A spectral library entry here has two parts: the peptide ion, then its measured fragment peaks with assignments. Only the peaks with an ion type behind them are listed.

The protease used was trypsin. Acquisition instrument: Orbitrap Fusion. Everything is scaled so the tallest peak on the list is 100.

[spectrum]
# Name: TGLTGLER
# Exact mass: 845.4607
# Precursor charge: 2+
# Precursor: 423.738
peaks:
131.081   11 <a2>
143.118   9 <int(GL-CO)>
159.076   26 <b2>
171.113   4 <int(GL)>
175.119   17 <y1>
187.144   4 <int(LT-CO)>
215.139   7 <int(LT)>
254.150   5 <b3-H2O>
272.161   12 <b3>
304.162   4 <y2>
335.698   5 <y6-H2O 2+>
355.198   3 <b4-H2O>
364.209   10 <y7-H2O 2+>
373.208   4 <b4>
414.733   6 <precursor-H2O 2+>
417.246   6 <y3>
474.267   50 <y4>
557.304   3 <y5-H2O>
575.315   100 <y5>
670.388   3 <y6-H2O>
688.398   21 <y6>
727.411   3 <y7-H2O>
745.420   20 <y7>
Confidence: very strong

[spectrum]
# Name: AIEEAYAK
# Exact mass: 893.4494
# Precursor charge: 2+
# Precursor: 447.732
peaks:
129.102   12 <y1-H2O>
130.086   6 <y1-NH3>
136.075   9 <immonium Y>
147.113   9 <y1>
157.133   100 <a2>
185.128   19 <b2>
200.139   2 <y2-H2O>
218.150   14 <y2>
259.093   3 <int(EE)>
312.119   5 <int(EEA-H2O)>
330.130   11 <int(EEA)>
381.214   11 <y3>
452.251   14 <y4>
493.193   3 <int(EEAY)>
563.282   2 <y5-H2O>
581.293   15 <y5>
692.324   12 <y6-H2O>
710.335   67 <y6>
823.414   2 <y7>
Confidence: very strong